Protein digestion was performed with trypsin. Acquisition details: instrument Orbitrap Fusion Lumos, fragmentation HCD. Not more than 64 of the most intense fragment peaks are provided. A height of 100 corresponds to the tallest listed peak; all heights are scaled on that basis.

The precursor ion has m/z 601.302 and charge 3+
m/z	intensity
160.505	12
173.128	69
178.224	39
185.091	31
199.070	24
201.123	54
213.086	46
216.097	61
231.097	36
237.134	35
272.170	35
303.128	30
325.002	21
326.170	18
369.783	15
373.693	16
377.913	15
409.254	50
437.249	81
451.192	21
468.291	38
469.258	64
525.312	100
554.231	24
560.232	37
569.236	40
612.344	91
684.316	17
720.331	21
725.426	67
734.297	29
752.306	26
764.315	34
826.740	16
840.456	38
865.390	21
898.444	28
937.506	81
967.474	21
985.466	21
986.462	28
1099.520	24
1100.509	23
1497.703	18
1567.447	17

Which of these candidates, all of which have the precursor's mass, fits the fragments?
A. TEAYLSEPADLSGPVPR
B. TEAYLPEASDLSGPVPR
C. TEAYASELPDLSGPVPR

Answer: C
A count of matched b and y ions gives 7 for A, 7 for B and 11 for C.

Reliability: almost certain
Ions assigned: y2 (272.170), y4 (468.291), y5 (525.312), y6 (612.344), y7 (725.426), y8 (840.456), y9 (937.506), y9(2+) (469.258), b2 (231.097), b7 (752.306), b8 (865.390), b2-H2O (213.086), b7-H2O (734.297), internal LS-CO (173.128), internal LS (201.123), internal LPD (326.170)